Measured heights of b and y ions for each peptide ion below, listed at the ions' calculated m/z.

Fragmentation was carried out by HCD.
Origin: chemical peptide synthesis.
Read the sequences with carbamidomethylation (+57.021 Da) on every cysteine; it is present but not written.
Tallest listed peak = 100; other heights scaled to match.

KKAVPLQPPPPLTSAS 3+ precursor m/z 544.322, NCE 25
-----
106.050 | 13 = y1
129.102 | 3 = b2²⁺
177.087 | 17 = y2
264.119 | 7 = y3
319.223 | 7 = b6²⁺
328.234 | 2 = b3
365.167 | 5 = y4
383.253 | 100 = b7²⁺
427.303 | 8 = b4
431.779 | 13 = b8²⁺
480.305 | 8 = b9²⁺
524.355 | 1 = b5
528.832 | 16 = b10²⁺
577.358 | 21 = b11²⁺
633.900 | 47 = b12²⁺
637.440 | 7 = b6
672.356 | 10 = y7
684.424 | 31 = b13²⁺
727.940 | 40 = b14²⁺
763.459 | 19 = b15²⁺
765.498 | 37 = b7
769.409 | 4 = y8
866.462 | 21 = y9
-----

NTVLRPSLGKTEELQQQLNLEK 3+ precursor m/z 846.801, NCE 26
-----
147.113 | 33 = y1
216.098 | 33 = b2
276.155 | 33 = y2
389.239 | 33 = y3
503.282 | 50 = y4
584.352 | 100 = b5
616.366 | 17 = y5
648.867 | 33 = b12²⁺
713.388 | 33 = b13²⁺
744.425 | 33 = y6
769.930 | 33 = b14²⁺
833.960 | 33 = b15²⁺
872.484 | 50 = y7
881.520 | 33 = b8
897.989 | 17 = b16²⁺
962.018 | 17 = b17²⁺
1000.542 | 67 = y8
1018.560 | 17 = b18²⁺
1066.637 | 33 = b10
1075.582 | 33 = b19²⁺
1112.618 | 17 = y19²⁺
1113.626 | 67 = y9
1196.645 | 17 = b21²⁺
1242.669 | 33 = y10
1371.711 | 17 = y11
-----

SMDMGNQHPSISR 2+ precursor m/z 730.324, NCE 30
-----
175.119 | 14 = y1
219.080 | 9 = b2
262.151 | 15 = y2
334.107 | 31 = b3
375.235 | 4 = y3
462.267 | 4 = y4
498.254 | 11 = y9²⁺
559.320 | 100 = y5
563.775 | 25 = y10²⁺
621.288 | 16 = y11²⁺
686.808 | 8 = y12²⁺
696.379 | 33 = y6
764.270 | 4 = b7
824.437 | 11 = y7
901.329 | 17 = b8
938.480 | 3 = y8
995.502 | 23 = y9
1126.542 | 5 = y10
1198.498 | 4 = b11
1241.569 | 11 = y11
-----

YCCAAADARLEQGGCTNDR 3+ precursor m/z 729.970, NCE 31
-----
175.119 | 11 = y1
324.101 | 20 = b2
484.132 | 5 = b3
505.237 | 1 = y4
555.169 | 2 = b4
653.302 | 2 = y11²⁺
688.820 | 56 = y12²⁺
722.289 | 1 = y6
746.334 | 11 = y13²⁺
779.310 | 5 = y7
781.852 | 23 = y14²⁺
817.371 | 42 = y15²⁺
852.890 | 51 = y16²⁺
907.369 | 5 = y8
932.905 | 100 = y17²⁺
1012.920 | 11 = y18²⁺
1036.411 | 2 = y9
1149.495 | 2 = y10
-----

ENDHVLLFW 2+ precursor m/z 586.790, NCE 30
-----
205.097 | 100 = y1
352.166 | 58 = y2
354.669 | 2 = b6²⁺
465.250 | 2 = y3
496.179 | 15 = b4
595.247 | 32 = b5
708.331 | 56 = b6
821.415 | 76 = b7
968.484 | 38 = b8
-----

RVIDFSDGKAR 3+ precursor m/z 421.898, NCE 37
-----
175.119 | 16 = y1
187.629 | 1 = y3²⁺
216.140 | 9 = y4²⁺
246.156 | 22 = y2
256.177 | 11 = b2
273.653 | 2 = y5²⁺
317.169 | 2 = y6²⁺
369.261 | 14 = b3
374.251 | 6 = y3
431.272 | 44 = y4
484.288 | 100 = b4
546.299 | 20 = y5
631.356 | 10 = b5
633.331 | 17 = y6
718.388 | 2 = b6
780.400 | 2 = y7
833.415 | 2 = b7
-----

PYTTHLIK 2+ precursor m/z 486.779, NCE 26
-----
147.113 | 25 = y1
260.197 | 16 = y2
261.123 | 31 = b2
300.642 | 3 = b5²⁺
357.184 | 16 = b6²⁺
362.171 | 3 = b3
373.281 | 5 = y3
413.727 | 3 = b7²⁺
438.253 | 3 = y7²⁺
510.340 | 6 = y4
600.278 | 9 = b5
611.388 | 12 = y5
712.435 | 100 = y6
826.446 | 14 = b7
875.499 | 61 = y7
-----

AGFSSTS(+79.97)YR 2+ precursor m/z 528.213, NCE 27
-----
129.066 | 11 = b2
175.119 | 21 = y1
276.134 | 22 = b3
338.182 | 17 = y2
363.166 | 13 = b4
464.184 | 18 = y7²⁺
505.181 | 4 = y3
606.228 | 9 = y4
693.260 | 56 = y5
780.292 | 100 = y6
927.361 | 7 = y7
984.382 | 13 = y8
-----

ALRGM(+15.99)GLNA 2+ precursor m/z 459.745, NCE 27
-----
185.128 | 4 = b2
204.098 | 51 = y2
301.658 | 9 = b6²⁺
341.230 | 6 = b3
358.200 | 15 = b7²⁺
398.251 | 1 = b4
415.221 | 29 = b8²⁺
424.226 | 1 = y8²⁺
545.286 | 17 = b5
602.308 | 45 = b6
715.392 | 100 = b7
734.361 | 6 = y7
829.435 | 9 = b8
847.445 | 1 = y8
-----

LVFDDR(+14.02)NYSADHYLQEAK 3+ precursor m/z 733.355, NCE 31
-----
147.113 | 18 = y1
213.160 | 38 = b2
218.150 | 36 = y2
347.193 | 6 = y3
360.228 | 2 = b3
444.732 | 21 = y7²⁺
475.255 | 13 = b4
502.246 | 3 = y8²⁺
537.764 | 3 = y9²⁺
581.280 | 2 = y10²⁺
588.335 | 23 = y5
724.334 | 30 = b12²⁺
751.398 | 28 = y6
804.892 | 11 = y13²⁺
805.865 | 26 = b13²⁺
862.405 | 50 = y14²⁺
888.457 | 18 = y7
919.919 | 14 = y15²⁺
926.437 | 17 = b15²⁺
990.958 | 28 = b16²⁺
993.453 | 100 = y16²⁺
1003.484 | 7 = y8
1026.477 | 16 = b17²⁺
1042.987 | 29 = y17²⁺
1074.521 | 6 = y9
1161.553 | 3 = y10
1195.574 | 3 = b10
1310.601 | 27 = b11
1610.723 | 3 = b13
-----